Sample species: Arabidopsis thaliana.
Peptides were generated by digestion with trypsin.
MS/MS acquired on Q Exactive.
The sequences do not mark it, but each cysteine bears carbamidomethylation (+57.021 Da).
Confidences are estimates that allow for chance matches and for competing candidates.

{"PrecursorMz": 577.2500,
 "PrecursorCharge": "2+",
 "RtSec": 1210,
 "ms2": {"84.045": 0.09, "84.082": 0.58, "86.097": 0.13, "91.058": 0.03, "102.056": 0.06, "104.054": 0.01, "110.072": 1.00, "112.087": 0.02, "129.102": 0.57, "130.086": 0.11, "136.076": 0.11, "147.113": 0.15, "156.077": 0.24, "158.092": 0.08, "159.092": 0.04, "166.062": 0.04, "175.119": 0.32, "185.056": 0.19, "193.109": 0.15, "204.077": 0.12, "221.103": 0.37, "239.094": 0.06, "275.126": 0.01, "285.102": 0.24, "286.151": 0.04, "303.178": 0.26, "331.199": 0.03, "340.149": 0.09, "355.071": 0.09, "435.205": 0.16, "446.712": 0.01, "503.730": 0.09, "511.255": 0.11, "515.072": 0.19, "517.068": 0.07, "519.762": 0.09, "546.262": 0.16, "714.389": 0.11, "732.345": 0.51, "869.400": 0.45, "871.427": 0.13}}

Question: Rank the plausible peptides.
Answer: M(+15.99)HHWNEQR
Estimated probability: 99%

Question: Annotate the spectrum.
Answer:
84.045 imm(E-H2O)
102.056 imm(E)
104.054 imm(M)
110.072 imm(H)
112.087 imm(R-NH3)
158.092 y1-NH3
159.092 imm(W)
175.119 y1
221.103 b2-CH4SO
275.126 internal HH
285.102 b2
286.151 y2-NH3
303.178 y2
435.205 y6 2+
503.730 y7 2+
546.262 y4
732.345 y5
869.400 y6

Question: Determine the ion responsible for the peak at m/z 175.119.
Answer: m/z 175.119 is identified as y1, representing the last residue (R), charge 1+.

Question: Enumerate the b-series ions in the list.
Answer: b2.